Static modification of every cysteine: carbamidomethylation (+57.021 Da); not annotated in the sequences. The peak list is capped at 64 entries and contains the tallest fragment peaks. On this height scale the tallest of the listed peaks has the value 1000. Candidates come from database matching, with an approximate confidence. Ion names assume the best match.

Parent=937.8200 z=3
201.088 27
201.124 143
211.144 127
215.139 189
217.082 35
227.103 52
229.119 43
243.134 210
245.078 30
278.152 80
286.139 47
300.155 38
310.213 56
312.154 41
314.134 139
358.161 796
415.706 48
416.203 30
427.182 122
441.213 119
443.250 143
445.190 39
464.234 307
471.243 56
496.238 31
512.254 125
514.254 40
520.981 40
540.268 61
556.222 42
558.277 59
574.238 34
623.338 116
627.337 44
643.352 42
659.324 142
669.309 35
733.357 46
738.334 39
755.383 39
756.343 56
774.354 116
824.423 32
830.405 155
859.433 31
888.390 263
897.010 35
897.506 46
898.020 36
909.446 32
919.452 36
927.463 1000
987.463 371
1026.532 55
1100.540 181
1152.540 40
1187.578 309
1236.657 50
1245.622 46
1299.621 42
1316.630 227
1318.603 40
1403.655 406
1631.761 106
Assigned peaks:
ion	m/z
y2	278.152
int EVE	358.161
y3	441.213
int EDLS	445.190
int EVEL	471.243
y4	512.254
y5	659.324
y6-H2O	756.343
y6	774.354
y7	888.390
y8	987.463
y9	1100.540
y10	1187.578
y11	1316.630
y12	1403.655
y14	1631.761
Putative peptide: [Acetyl]-LEVELRRLEDLSESIVNDFAYMK (prob. 90%)
Modified residues: acetylation on the N-terminus
Error: +7.9 ppm
Share of listed intensity explained: 45%
Observed mass: 2810.438 Da
Residues whose order the peaks leave open: L1-E9, D10-L11, M22-K23

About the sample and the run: Material from Homo sapiens was analysed. Sample details: material: cord blood-derived erythroid cells; fraction: SCX fraction 2; method: Q Exactive, label-free. Fragmentation: HCD.